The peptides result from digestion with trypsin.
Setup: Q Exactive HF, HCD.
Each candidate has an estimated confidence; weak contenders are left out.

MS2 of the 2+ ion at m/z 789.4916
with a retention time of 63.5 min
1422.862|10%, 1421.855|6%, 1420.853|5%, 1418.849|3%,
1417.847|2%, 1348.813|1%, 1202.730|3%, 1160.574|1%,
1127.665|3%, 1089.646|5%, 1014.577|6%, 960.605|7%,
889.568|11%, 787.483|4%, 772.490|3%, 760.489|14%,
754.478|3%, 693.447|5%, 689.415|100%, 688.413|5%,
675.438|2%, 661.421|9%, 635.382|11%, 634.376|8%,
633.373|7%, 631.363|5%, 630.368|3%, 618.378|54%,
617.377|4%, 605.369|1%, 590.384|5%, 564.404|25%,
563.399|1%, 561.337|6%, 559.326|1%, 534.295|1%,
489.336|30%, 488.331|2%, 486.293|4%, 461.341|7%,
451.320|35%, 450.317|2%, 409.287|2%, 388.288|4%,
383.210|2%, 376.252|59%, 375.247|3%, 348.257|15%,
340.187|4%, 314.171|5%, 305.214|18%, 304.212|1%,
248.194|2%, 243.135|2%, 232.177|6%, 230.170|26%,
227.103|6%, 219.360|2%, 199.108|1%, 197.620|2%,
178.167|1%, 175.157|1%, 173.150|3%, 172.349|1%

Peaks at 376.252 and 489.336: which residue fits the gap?
Gap: 113.084 | Match: leucine or isoleucine (L/I) | Residue mass: 113.084

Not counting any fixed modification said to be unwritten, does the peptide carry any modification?
Yes, record a TMTpro tag on the N-terminus and a TMTpro tag on K9.

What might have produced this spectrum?
1. [+304.2071]-AIEAVPELK[+304.2071] (confidence 0.99)

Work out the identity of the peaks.
y1 = 451.32, y2 = 564.40, y3 = 693.45, y5 = 889.57, y6 = 960.61, y7 = 1089.65, y8 = 1202.73, b1 = 376.25, b2 = 489.34, b3 = 618.38, b4 = 689.42, b7 = 1014.58, b8 = 1127.67, y3-H2O = 675.44, y4-H2O = 772.49, a1 = 348.26, a2 = 461.34, a3 = 590.38, a4 = 661.42, int PE-CO = 199.11, int PE = 227.10, int IE = 243.14, int IEA = 314.17, int PEL = 340.19, whole tag = 305.21

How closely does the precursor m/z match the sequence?
m/z calculated: 789.4915. Resulting error: +0.1 ppm.

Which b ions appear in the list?
b1, b2, b3, b4, b7 and b8.